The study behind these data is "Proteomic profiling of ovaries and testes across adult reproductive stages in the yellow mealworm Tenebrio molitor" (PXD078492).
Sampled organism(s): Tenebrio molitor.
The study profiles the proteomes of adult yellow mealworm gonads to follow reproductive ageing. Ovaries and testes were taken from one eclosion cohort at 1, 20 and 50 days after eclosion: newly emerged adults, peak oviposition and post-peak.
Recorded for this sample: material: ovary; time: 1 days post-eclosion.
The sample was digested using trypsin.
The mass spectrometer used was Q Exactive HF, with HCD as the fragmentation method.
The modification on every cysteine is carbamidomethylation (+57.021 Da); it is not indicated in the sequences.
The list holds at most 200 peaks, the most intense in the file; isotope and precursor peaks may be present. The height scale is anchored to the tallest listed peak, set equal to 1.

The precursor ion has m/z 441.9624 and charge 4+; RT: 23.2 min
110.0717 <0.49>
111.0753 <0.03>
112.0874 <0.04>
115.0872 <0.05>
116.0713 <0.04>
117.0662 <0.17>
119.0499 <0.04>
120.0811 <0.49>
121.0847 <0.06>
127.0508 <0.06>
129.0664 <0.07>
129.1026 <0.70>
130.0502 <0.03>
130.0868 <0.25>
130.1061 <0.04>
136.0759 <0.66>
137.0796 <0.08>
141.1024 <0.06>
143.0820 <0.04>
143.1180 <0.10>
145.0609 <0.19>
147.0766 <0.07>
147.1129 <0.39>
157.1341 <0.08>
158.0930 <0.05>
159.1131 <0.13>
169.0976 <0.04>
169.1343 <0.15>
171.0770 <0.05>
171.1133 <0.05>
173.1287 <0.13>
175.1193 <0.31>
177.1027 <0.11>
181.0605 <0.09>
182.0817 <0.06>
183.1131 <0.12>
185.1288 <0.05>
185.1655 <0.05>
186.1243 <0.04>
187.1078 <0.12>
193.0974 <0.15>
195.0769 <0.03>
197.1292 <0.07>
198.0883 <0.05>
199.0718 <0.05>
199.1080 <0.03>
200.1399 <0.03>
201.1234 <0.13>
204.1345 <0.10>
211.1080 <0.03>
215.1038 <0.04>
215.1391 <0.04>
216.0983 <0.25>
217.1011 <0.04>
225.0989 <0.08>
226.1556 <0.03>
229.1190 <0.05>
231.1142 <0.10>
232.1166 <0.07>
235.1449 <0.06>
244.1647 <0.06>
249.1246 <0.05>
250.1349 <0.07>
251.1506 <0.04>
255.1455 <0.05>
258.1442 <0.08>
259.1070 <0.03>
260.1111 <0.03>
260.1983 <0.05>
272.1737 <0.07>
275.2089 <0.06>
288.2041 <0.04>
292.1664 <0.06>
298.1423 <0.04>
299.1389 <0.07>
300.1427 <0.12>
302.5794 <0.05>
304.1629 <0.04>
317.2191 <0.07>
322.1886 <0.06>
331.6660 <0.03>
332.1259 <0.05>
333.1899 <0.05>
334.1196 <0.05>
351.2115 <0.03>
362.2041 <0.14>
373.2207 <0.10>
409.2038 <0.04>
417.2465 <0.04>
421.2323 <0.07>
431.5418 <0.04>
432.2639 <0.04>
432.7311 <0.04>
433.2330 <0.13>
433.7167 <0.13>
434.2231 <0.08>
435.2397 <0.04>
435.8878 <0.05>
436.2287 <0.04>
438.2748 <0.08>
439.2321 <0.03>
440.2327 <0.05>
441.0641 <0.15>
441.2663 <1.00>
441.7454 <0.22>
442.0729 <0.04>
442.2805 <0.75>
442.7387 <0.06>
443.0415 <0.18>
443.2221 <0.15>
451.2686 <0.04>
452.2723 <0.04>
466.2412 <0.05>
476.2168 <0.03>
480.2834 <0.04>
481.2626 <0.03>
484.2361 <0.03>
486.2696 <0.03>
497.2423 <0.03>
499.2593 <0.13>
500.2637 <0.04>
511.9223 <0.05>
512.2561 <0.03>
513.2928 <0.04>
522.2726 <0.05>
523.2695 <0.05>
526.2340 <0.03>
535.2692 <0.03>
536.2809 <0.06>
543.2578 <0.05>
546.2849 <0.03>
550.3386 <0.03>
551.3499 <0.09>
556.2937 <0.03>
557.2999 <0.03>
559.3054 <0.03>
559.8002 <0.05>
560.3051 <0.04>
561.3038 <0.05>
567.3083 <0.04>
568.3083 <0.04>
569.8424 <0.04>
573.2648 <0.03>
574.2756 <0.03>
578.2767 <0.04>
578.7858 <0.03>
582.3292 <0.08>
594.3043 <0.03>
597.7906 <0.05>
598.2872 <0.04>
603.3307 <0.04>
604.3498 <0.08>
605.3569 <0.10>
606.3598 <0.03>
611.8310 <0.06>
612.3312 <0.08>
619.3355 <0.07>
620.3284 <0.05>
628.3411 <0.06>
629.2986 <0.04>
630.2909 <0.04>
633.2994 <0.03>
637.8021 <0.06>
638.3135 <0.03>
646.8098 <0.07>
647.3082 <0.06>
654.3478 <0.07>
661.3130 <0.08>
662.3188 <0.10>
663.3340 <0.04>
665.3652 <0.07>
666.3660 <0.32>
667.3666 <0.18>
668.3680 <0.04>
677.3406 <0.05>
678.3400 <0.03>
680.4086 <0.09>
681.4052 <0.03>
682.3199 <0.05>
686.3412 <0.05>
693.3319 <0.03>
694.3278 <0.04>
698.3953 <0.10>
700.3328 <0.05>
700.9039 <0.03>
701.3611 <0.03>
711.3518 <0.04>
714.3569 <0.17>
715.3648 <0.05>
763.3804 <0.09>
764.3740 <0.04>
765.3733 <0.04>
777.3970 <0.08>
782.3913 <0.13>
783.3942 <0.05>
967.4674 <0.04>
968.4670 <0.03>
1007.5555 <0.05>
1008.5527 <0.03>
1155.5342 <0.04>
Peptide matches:
1) GSSGAIHSTGFTYHSQK | high
Chemical formula: C76H113N23O26
Error: -1.3 ppm
Bonds covered: 10 of 16
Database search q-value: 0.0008
From protein: Fibroin heavy chain-like (GEV33_004726, A0A8J6LG41)
Species: Tenebrio molitor
Precursor neutral mass: 1763.820 Da
Ions assigned: 147.1129 y1; 362.2041 y3; 499.2593 y4; 250.1349 y4++; 662.3188 y5; 331.6660 y5++; 763.3804 y6; 967.4674 y8; 484.2361 y8++; 1155.5342 y10; 578.2767 y10++; 646.8098 y11++; 431.5418 y11+++; 511.9223 y14+++; 145.0609 b2; 129.1026 y1-H2O; 130.0868 y1-NH3; 258.1442 y2-NH3; 637.8021 y11-H2O++; 127.0508 b2-H2O; 543.2578 b12-H2O++; 117.0662 a2; 198.0883 internal-SGA-H2O; 216.0983 internal-SGA; 322.1886 internal-AIH; 439.2321 internal-IHST; 110.0717 imm H; 120.0811 imm F; 136.0759 imm Y; 111.0753 imm H iso1; 121.0847 imm F iso1; 130.1061 y1-H2O iso1; 137.0796 imm Y iso1; 217.1011 internal-SGA iso1; 500.2637 y4 iso1; 512.2561 y14+++ iso1; 647.3082 y11++ iso1; 968.4670 y8 iso1